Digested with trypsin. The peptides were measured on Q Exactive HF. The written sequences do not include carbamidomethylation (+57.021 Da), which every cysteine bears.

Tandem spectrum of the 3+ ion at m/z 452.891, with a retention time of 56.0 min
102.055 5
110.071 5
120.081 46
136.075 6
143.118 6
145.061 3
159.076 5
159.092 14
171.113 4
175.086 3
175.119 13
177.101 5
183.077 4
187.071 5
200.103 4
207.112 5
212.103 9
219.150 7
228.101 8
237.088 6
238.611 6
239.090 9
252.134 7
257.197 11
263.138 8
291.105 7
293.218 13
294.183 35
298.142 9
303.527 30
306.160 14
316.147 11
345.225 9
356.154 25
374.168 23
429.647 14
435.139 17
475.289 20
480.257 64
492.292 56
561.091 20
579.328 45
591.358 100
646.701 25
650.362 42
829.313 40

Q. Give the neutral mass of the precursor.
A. With 1.00728 as the proton mass, (m/z − 1.00728) × 3 = 1355.651 Da.

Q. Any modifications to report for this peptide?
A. No, there is none to report.

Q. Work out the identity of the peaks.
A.
102.055,imm. E
120.081,imm. F
145.061,b2
159.092,imm. W
228.101,b3-H2O
294.183,y2
356.154,b4-H2O
374.168,b4
480.257,y3
579.328,y4
650.362,y5

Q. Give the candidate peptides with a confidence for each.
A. SGTQFGEAVWFK (firm, 99%)

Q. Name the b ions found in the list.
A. b2 and b4.

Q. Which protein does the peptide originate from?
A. Chlorophyll a-b binding protein, chloroplastic (Lhcbm7, Q8S3T8), residues 113 to 124 (shared; other genes: 2).

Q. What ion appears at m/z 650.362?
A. At m/z 650.362: y5, corresponding to the last 5 residues (AVWFK), charge 1+.